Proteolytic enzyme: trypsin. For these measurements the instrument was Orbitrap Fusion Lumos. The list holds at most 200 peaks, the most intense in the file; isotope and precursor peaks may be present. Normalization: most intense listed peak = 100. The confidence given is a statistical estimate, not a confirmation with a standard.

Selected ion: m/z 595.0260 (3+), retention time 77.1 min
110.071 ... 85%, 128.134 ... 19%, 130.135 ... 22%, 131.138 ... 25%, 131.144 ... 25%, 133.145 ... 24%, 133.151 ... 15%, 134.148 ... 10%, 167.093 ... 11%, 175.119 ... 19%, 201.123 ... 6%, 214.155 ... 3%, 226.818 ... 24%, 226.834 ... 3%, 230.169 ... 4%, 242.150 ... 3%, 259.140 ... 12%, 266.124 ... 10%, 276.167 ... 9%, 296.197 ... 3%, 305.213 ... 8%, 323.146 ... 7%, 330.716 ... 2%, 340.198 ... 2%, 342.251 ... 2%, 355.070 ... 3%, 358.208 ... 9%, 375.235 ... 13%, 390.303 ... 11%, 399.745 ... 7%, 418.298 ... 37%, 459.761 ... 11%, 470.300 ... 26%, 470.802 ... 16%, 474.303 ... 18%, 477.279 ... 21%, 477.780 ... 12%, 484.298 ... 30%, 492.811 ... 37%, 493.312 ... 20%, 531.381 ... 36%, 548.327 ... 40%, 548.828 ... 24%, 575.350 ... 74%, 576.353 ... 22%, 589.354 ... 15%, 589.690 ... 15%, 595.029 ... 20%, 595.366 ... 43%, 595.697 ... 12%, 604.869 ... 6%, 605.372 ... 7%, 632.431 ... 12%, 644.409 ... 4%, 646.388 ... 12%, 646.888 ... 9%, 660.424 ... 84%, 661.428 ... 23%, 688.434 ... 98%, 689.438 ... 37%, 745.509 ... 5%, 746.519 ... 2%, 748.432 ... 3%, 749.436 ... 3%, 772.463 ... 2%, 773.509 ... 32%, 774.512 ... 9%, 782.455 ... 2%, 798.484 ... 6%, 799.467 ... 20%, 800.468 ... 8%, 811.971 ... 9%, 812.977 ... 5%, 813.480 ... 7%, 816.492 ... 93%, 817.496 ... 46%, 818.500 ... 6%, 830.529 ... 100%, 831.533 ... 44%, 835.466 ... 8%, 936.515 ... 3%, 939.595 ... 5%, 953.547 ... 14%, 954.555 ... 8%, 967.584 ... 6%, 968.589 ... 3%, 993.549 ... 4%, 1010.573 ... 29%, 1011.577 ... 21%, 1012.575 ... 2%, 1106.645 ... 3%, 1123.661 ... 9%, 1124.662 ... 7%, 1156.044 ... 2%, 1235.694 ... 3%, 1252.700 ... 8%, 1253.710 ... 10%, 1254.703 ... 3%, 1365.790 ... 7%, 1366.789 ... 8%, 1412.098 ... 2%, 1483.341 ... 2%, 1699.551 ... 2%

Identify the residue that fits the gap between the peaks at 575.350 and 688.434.
With a residue mass of 113.084, leucine or isoleucine (L/I) matches the gap of 113.084.

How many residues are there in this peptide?
A total of 13 residues.

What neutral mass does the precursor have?
Subtract 1.00728 from the m/z and multiply the result by 3: 1782.056 Da.

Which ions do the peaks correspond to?
175.12	y1 +R
276.17	y2 +T
375.24	y3 +V
474.30	y4 +V
575.35	y5 +T
688.43	y6 +I
816.49	y7 +Q
953.55	y8 +H
477.28	y8^2
1010.57	y9 +G
1123.66	y10 +L
1252.70	y11 +E
1365.79	y12 +L
418.30	b1 +[TMTpro]-L
531.38	b2 +L
660.42	b3 +E
773.51	b4 +L
830.53	b5 +G
967.58	b6 +H
484.30	b6^2
548.33	b7^2 +Q
604.87	b8^2 +I
259.14	y2-NH3
358.21	y3-NH3
798.48	y7-H2O
799.47	y7-NH3
399.75	y7-H2O^2
993.55	y9-NH3
646.39	b9-H2O^2
390.30	a1
632.43	a3
745.51	a4
939.60	a6
589.35	parent-NH3^3
595.03	parent^3
201.12	internal TV
214.16	internal QI-CO
242.15	internal QI
266.12	internal HQ
323.15	internal GHQ
110.07	immonium H
305.21	intact tag
128.13	reporter
130.14	reporter
131.14	reporter
131.14	reporter
133.15	reporter
133.15	reporter
134.15	reporter
477.78	y8^2 13C
548.83	b7^2 13C
576.35	y5 13C
589.69	parent-NH3^3 13C
595.37	parent^3 13C
595.70	parent^3 13C2
605.37	b8^2 13C
646.89	b9-H2O^2 13C
661.43	b3 13C
689.44	y6 13C
746.52	a4 13C
774.51	b4 13C
800.47	y7-NH3 13C
817.50	y7 13C
818.50	y7 13C2
831.53	b5 13C
954.56	y8 13C
968.59	b6 13C
1011.58	y9 13C
1012.58	y9 13C2
1124.66	y10 13C
1253.71	y11 13C
1254.70	y11 13C2
1366.79	y12 13C

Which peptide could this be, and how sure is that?
[TMTpro]-LLELGHQITVVTR, probable

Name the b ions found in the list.
b1, b2, b3, b4, b5, b6, b7 and b8.

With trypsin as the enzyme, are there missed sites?
No site was missed.

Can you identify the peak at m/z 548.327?
The peak at m/z 548.327 belongs to b7^2, i.e. the first 7 residues (LLELGHQ), charge 2+.